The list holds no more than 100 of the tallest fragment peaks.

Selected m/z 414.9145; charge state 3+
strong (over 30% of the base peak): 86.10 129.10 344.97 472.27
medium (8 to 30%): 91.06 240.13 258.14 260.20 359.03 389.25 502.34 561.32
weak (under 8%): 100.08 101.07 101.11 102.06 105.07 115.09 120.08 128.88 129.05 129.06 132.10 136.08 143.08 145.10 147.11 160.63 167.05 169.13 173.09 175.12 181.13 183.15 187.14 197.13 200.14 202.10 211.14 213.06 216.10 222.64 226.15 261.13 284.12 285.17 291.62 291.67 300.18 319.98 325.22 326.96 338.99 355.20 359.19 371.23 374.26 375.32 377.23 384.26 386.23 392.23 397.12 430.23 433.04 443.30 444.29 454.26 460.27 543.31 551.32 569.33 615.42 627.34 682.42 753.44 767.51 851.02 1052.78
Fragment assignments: 86.10 L/I immonium, 101.11 a1, 102.06 E immonium, 132.10 y1, 240.13 b2-H2O, 258.14 b2, 260.20 y2, 285.17 b5^2, 359.19 b3, 371.23 y3-H2O, 377.23 y7-H2O^2, 386.23 y7^2, 392.23 b7^2, 430.23 int. TAEK, 454.26 b4-H2O, 460.27 y4, 472.27 b4, 543.31 y5-H2O, 551.32 b5-H2O, 561.32 y5, 569.33 b5, 682.42 b6, 753.44 y7-H2O
Candidate sequences: {"KETIPLTAEKL": 0.99}
Elemental formula: C56H99N13O18
Share of listed intensity explained: 36%
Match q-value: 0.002
Taxon: Homo sapiens
Residues whose order the peaks leave open: K1-E2, A8-E9

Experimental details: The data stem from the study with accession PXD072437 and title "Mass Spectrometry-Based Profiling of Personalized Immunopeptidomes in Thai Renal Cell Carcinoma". Sampled organism(s): Homo sapiens. Sample details: material: kidney tumour tissue; clinical group: renal cell carcinoma; extract: HLA class I immunopeptides (W6/32 immunoprecipitation); fraction: 3. The peptides under study were measured in the absence of a protease digestion step. The instrument used was Q Exactive HF.